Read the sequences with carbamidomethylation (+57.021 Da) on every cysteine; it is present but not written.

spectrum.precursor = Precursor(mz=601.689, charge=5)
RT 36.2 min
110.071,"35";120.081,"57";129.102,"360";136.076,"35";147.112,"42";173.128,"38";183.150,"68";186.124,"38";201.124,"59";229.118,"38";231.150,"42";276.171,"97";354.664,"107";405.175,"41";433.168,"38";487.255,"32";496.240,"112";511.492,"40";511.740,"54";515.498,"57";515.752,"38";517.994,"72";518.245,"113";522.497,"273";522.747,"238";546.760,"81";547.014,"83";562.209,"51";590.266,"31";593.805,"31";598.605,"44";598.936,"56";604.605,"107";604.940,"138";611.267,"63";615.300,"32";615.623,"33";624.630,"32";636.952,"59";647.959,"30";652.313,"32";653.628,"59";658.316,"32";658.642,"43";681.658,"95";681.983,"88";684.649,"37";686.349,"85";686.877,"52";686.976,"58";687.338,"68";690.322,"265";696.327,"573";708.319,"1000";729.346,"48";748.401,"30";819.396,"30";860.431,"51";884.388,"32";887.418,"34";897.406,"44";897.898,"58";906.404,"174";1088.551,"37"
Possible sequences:
#1 KFPWGDGNHSLFHNPHTNPLPDGYEK, probability 90%
Chemical formula: C138H190N38O39
Calculated monoisotopic mass: 3003.4052 Da
Explained intensity: 44%
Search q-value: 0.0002
Order not shown by the fragments: K1-F2, P3-H16, P19-L20, G23-E25
Fragment assignments:
110.071,"35" [immonium H];120.081,"57" [immonium F];129.102,"360" [y_1-H2O];136.076,"35" [immonium Y];147.112,"42" [y_1];173.128,"38" [int(SL-CO)];183.150,"68" [unassigned];186.124,"38" [unassigned];201.124,"59" [int(SL)];229.118,"38" [unassigned];231.150,"42" [unassigned];276.171,"97" [b_2];354.664,"107" [y_6²⁺];405.175,"41" [unassigned];433.168,"38" [unassigned];487.255,"32" [unassigned];496.240,"112" [y_4];511.492,"40" [unassigned];511.740,"54" [unassigned];515.498,"57" [unassigned];515.752,"38" [unassigned];517.994,"72" [unassigned];518.245,"113" [unassigned];522.497,"273" [unassigned];522.747,"238" [unassigned];546.760,"81" [unassigned];547.014,"83" [unassigned];562.209,"51" [unassigned];590.266,"31" [unassigned];593.805,"31" [unassigned];598.605,"44" [unassigned];598.936,"56" [unassigned];604.605,"107" [unassigned];604.940,"138" [unassigned];611.267,"63" [y_5];615.300,"32" [unassigned];615.623,"33" [unassigned];624.630,"32" [b_16³⁺];636.952,"59" [unassigned];647.959,"30" [unassigned];652.313,"32" [unassigned];653.628,"59" [unassigned];658.316,"32" [b_17³⁺];658.642,"43" [unassigned];681.658,"95" [unassigned];681.983,"88" [unassigned];684.649,"37" [unassigned];686.349,"85" [unassigned];686.877,"52" [unassigned];686.976,"58" [unassigned];687.338,"68" [unassigned];690.322,"265" [unassigned];696.327,"573" [b_18³⁺];708.319,"1000" [y_6];729.346,"48" [unassigned];748.401,"30" [unassigned];819.396,"30" [unassigned];860.431,"51" [unassigned];884.388,"32" [unassigned];887.418,"34" [unassigned];897.406,"44" [unassigned];897.898,"58" [unassigned];906.404,"174" [unassigned];1088.551,"37" [unassigned]

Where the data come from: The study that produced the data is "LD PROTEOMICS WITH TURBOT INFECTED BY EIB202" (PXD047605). Sample species: Scophthalmus maximus. Conditions of this sample: material: liver lipid droplets; time: 48 hours post-injection; treatment: PBS injection (control). Proteins were subjected to digestion with trypsin. Fragmentation by HCD; spectra measured on Q Exactive HF.